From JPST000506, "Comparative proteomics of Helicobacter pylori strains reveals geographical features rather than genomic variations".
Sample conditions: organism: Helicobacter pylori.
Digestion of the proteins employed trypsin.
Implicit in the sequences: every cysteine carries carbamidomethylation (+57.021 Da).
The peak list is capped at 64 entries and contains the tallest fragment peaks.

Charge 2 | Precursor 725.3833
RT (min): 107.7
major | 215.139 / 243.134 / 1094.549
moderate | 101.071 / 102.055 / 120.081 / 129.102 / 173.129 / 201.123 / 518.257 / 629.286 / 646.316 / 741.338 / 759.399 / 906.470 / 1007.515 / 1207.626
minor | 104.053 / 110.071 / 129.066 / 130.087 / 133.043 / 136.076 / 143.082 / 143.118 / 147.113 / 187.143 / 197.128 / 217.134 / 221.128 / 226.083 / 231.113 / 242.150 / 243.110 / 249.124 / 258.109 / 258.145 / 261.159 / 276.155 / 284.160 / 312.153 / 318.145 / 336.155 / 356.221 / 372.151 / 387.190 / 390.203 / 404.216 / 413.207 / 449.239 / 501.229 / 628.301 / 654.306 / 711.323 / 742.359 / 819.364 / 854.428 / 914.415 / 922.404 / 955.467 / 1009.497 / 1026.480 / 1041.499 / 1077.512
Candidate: LEISTFLQNQEK
How sure: almost certain
Formula: C64H104N16O22
Calculated mass: 1448.7511 Da
Intensity explained: 81%
Bonds covered: 10 of 11
Order taken from the database: L1-E2
Ions assigned: 101.071: Q immonium; 102.055: E immonium; 120.081: F immonium; 129.102: y1-H2O; 130.087: y1-NH3; 147.113: y1; 173.129: int IS-CO; 201.123: int IS; 215.139: a2; 221.128: int TF-CO; 231.113: int TF-H2O; 242.150: int LQ; 243.110: int QN; 243.134: b2; 249.124: int TF; 258.109: int QE; 258.145: y2-H2O; 261.159: int FL; 276.155: y2; 318.145: int STF-H2O; 336.155: int STF; 356.221: b3; 372.151: int NQE; 387.190: y3-NH3; 404.216: y3; 449.239: int ISTF; 501.229: y4-NH3; 518.257: y4; 628.301: y5-H2O; 629.286: y5-NH3; 646.316: y5; 759.399: y6; 906.470: y7; 1007.515: y8; 1077.512: y9-NH3; 1094.549: y9; 1207.626: y10